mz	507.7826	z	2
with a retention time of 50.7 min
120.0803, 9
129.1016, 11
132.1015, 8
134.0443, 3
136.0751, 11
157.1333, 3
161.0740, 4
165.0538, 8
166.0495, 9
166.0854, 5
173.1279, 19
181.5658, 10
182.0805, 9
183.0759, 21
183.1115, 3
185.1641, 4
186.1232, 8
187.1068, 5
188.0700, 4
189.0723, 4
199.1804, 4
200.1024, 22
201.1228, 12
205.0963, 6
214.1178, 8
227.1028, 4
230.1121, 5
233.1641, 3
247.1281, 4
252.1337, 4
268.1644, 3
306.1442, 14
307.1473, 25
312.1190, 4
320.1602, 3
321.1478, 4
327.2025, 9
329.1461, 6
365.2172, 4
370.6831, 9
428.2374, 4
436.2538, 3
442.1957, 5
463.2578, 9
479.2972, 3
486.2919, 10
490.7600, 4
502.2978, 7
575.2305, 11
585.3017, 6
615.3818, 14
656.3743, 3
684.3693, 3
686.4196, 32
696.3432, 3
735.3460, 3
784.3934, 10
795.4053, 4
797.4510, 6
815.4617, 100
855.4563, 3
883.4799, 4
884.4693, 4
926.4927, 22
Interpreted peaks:
132.10: y1 +L
502.30: y4 +RDV
615.38: y5 +L
686.42: y6 +A
815.46: y7 +E
200.10: b2 +AQ
329.15: b3 +E
784.39: b7
797.45: y7-H2O
926.49: y8-NH3
463.26: y8-H2O(2+)
183.08: b2-NH3
312.12: b3-NH3
Suggested sequence: AQEALRDVL
Posterior probability: 99%
Competing matches: none close
Modifications: none; Elemental formula: C43H75N13O15; Precursor mass error: +0.1 ppm; Cleavages seen: 6 of 8; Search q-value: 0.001; From protein: Nck-associated protein 1 (NCKAP1, Q9Y2A7); Organism: Homo sapiens; Neutral mass: 1013.551 Da

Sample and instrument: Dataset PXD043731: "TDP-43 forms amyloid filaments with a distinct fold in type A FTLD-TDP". The sample derives from Homo sapiens. Enzymatic digestion was performed using chymotrypsin. Which instrument and fragmentation? Orbitrap Eclipse and HCD.